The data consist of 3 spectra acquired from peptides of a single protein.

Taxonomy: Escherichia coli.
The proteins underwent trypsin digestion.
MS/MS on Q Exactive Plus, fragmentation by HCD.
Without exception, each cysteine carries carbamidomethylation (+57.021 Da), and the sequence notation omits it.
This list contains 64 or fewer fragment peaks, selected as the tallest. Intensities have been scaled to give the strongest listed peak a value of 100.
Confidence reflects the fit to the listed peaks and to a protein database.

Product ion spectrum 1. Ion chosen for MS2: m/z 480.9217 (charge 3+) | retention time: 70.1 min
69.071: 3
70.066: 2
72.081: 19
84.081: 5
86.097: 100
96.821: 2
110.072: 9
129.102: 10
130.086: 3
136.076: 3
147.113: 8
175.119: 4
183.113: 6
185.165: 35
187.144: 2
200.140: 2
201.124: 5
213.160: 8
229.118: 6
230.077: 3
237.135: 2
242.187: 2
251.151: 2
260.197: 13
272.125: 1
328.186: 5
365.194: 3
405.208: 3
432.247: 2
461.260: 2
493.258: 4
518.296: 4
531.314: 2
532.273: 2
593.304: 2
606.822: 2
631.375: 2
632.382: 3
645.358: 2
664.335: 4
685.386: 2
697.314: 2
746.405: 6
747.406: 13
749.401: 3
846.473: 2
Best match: LDNLHVAM[+15.9949]VGDLK 0.99
Peak labels: 72.081 -> imm V, 84.081 -> imm K-NH3, 86.097 -> imm L/I, 110.072 -> imm H, 129.102 -> y1-H2O, 130.086 -> y1-NH3, 147.113 -> y1, 201.124 -> a2, 229.118 -> b2, 230.077 -> int(DN), 237.135 -> int(HV), 242.187 -> y2-H2O, 251.151 -> int(LH), 260.197 -> y2, 272.125 -> int(VGD), 365.194 -> int(NLH), 432.247 -> y4, 461.260 -> y9-CH4SO^2+, 493.258 -> y9^2+, 531.314 -> y5, 593.304 -> b5, 606.822 -> y11^2+, 664.335 -> y12^2+, 685.386 -> y7-CH4SO
Probably co-isolated: IVDLLTER (2+, m/z 479.78): 175.119 -> y1, 213.160 -> b2, 328.186 -> b3, 405.208 -> y3, 518.296 -> y4, 631.375 -> y5, 746.405 -> y6

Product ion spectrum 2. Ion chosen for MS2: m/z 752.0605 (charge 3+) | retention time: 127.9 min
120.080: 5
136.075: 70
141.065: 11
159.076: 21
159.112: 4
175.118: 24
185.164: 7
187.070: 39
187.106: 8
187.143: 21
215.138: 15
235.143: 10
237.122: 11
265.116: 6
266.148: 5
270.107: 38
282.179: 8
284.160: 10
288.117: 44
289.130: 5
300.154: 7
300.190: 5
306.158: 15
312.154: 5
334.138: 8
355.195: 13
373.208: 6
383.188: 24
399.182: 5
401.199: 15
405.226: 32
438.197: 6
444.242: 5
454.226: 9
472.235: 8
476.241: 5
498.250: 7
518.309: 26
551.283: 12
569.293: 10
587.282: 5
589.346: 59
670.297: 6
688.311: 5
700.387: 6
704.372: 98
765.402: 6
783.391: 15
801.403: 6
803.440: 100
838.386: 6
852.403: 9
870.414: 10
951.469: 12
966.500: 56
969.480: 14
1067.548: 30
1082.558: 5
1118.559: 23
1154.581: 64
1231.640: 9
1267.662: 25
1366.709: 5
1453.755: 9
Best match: GETLADTISVISTYVDAIVMR 0.99
Peak labels: 136.075 -> imm Y, 159.076 -> a2, 159.112 -> int(SV-CO), 175.118 -> y1, 187.070 -> b2, 187.106 -> int(SV), 187.143 -> int(TL-CO), 215.138 -> int(TL), 237.122 -> int(TY-CO), 265.116 -> int(TY), 270.107 -> b3-H2O, 282.179 -> int(ISV-H2O), 288.117 -> b3, 289.130 -> y2-NH3, 300.154 -> int(LAD), 300.190 -> int(ISV), 306.158 -> y2, 373.208 -> a4, 383.188 -> b4-H2O, 401.199 -> b4, 405.226 -> y3, 444.242 -> a5, 454.226 -> b5-H2O, 472.235 -> b5, 518.309 -> y4, 589.346 -> y5, 670.297 -> b7-H2O, 688.311 -> b7, 704.372 -> y6, 783.391 -> b8-H2O, 803.440 -> y7, 870.414 -> b9-H2O, 966.500 -> y8, 969.480 -> b10-H2O, 1067.548 -> y9, 1082.558 -> b11-H2O, 1154.581 -> y10, 1267.662 -> y11, 1453.755 -> y13

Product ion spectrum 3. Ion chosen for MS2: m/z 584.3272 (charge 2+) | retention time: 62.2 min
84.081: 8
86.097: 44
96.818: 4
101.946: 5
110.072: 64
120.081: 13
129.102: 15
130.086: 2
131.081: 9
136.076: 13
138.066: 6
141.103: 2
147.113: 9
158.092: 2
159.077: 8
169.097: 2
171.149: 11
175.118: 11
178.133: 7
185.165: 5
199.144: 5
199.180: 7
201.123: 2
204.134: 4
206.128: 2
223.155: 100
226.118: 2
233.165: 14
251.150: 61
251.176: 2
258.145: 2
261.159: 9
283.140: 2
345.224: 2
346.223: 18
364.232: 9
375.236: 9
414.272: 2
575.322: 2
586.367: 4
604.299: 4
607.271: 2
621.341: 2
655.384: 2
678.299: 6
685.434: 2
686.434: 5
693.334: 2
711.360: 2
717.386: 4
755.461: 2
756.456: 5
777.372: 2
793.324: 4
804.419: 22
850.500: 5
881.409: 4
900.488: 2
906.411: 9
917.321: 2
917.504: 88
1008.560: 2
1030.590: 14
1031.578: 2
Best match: HIISINDLSR 0.99
Peak labels: 86.097 -> imm L/I, 110.072 -> imm H, 158.092 -> y1-NH3, 175.118 -> y1, 201.123 -> int(IS), 223.155 -> a2, 251.150 -> b2, 346.223 -> b3-H2O, 364.232 -> b3, 375.236 -> y3, 575.322 -> parent-H2O^2+, 604.299 -> y5, 717.386 -> y6, 804.419 -> y7, 900.488 -> y8-NH3, 917.504 -> y8, 1030.590 -> y9

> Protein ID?
Aspartate carbamoyltransferase catalytic subunit (pyrB, P0A788).

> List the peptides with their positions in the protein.
HIISINDLSR (9-18), GETLADTISVISTYVDAIVMR (86-106), LDNLHVAMVGDLK (153-165).

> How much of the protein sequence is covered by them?
Of the 311 residues in the protein, the peptides cover 44, or 14%.